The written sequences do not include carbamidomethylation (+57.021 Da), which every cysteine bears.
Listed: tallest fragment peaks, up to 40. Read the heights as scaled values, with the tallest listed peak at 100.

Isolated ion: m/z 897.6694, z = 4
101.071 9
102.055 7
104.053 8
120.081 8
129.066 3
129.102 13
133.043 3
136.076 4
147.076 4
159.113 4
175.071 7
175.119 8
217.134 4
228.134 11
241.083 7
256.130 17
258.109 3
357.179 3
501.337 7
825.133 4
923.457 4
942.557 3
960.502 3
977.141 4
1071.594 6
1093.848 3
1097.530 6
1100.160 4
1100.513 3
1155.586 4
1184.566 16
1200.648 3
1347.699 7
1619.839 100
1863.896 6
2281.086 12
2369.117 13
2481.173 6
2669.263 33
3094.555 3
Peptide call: SSVQEECVSTISSSKDEDPLAATREFIEMWR, high
Elemental formula: C151H239N41O56S2 | Precursor mass error: -2.0 ppm | Share of listed intensity explained: 73% | Backbone bonds with an ion: 10 of 30 | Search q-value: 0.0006 | Protein: tRNA methyltransferase 10 homolog C (TRMT10C, Q7L0Y3) | Residues: 72-102 | Organism: Homo sapiens
Fragment ions:
imm(Q): 101.071
imm(E): 102.055
imm(M): 104.053
imm(F): 120.081
imm(C(cam)): 133.043
a2: 147.076
b2: 175.071
y1: 175.119
int. VQ: 228.134
b3-H2O: 256.130
int. QE: 258.109
int. VQE: 357.179
y24^3+: 923.457
y18^2+: 1097.530
y20^2+: 1184.566
y13: 1619.839
y15: 1863.896
y19: 2281.086
y21: 2481.173
y23: 2669.263

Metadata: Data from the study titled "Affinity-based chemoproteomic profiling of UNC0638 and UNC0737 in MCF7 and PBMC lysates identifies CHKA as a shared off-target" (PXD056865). Taxon: Homo sapiens. Sample conditions: strain: MCF7; material: whole cell lysate; extract: affinity pull-down on immobilised UNC0965 (biotinylated UNC0638). Protease: trypsin. Data acquired on Q Exactive. Where isotope peaks gave a fragment's charge, it was converted to its singly charged m/z.